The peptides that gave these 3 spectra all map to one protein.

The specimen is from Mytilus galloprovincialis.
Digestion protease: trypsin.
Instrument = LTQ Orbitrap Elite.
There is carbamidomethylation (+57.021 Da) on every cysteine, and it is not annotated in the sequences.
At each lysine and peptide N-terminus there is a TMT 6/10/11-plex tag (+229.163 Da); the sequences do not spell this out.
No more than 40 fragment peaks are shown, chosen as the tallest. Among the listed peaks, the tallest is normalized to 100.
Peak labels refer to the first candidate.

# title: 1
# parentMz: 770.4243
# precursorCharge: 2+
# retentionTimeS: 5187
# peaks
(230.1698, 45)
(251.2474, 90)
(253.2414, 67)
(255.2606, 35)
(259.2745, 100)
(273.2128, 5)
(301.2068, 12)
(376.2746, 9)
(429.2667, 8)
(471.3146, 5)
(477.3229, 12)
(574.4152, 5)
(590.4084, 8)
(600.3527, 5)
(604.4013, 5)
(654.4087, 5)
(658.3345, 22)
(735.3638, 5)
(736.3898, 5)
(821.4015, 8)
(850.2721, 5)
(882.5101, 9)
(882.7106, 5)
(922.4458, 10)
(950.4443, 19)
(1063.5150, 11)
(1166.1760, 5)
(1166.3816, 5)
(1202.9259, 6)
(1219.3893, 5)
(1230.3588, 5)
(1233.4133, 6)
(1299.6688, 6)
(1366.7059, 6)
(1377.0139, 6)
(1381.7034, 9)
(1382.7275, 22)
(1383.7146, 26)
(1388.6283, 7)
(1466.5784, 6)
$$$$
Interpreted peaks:
- 376.27: y1 +K
- 477.32: y2 +T
- 590.41: y3 +I
- 882.51: y5 +YE
- 301.21: b1 +A
- 429.27: b2 +Q
- 658.33: b4 +ND
- 821.40: b5 +Y
- 950.44: b6 +E
- 1063.52: b7 +I
- 273.21: a1
- 922.45: a6
- 230.17: whole tag
Candidate sequences:
#1 AQNDYEITK [confident, 99%]

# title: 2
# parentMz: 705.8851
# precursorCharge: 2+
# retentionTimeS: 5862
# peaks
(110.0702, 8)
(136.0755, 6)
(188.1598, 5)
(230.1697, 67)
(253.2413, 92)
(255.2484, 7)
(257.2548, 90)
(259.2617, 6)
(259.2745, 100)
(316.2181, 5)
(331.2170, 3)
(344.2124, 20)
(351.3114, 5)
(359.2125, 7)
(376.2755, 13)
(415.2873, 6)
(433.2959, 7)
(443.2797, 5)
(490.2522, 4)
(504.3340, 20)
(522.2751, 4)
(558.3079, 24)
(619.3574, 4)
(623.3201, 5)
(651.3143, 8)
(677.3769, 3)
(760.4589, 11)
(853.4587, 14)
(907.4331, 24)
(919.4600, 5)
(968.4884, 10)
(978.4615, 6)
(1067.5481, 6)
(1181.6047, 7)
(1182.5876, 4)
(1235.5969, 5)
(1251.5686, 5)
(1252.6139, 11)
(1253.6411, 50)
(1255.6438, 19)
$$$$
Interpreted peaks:
- 376.28: y1 +K
- 433.30: y2 +G
- 504.33: y3 +A
- 619.36: y4 +D
- 853.46: y6 +FS
- 968.49: y7 +D
- 1067.55: y8 +V
- 344.21: b1 +N
- 443.28: b2 +V
- 558.31: b3 +D
- 907.43: b6 +FSD
- 978.46: b7 +A
- 316.22: a1
- 415.29: a2
- 230.17: whole tag
Candidate sequences:
#1 NVDFSDAGK [confident, 99%]

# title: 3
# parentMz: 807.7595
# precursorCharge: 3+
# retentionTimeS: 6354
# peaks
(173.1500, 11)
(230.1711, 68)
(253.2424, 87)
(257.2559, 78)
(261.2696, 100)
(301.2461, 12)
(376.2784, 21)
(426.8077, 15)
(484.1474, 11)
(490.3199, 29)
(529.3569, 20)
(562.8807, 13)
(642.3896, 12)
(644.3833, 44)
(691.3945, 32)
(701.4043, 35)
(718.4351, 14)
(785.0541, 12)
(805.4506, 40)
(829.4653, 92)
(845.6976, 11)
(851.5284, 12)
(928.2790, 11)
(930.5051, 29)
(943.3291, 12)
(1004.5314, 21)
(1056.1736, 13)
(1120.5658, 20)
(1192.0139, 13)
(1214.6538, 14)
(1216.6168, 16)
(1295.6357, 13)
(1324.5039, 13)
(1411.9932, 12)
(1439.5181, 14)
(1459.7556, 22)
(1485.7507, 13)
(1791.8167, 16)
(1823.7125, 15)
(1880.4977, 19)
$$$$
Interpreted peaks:
- 376.28: y1 +K
- 490.32: y2 +N
- 691.39: y4 +SN
- 1004.53: y7 +AQN
- 529.36: b3 +VSL
- 644.38: b4 +D
- 701.40: b5 +G
- 829.47: b6 +Q
- 930.51: b7 +T
- 301.25: a1
- 230.17: whole tag
Candidate sequences:
#1 VSLDGQTSTAIDAQNSNNK [confident, 99%]

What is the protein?
Hemicentin (MGAL_10B052986, A0A8B6GHQ6).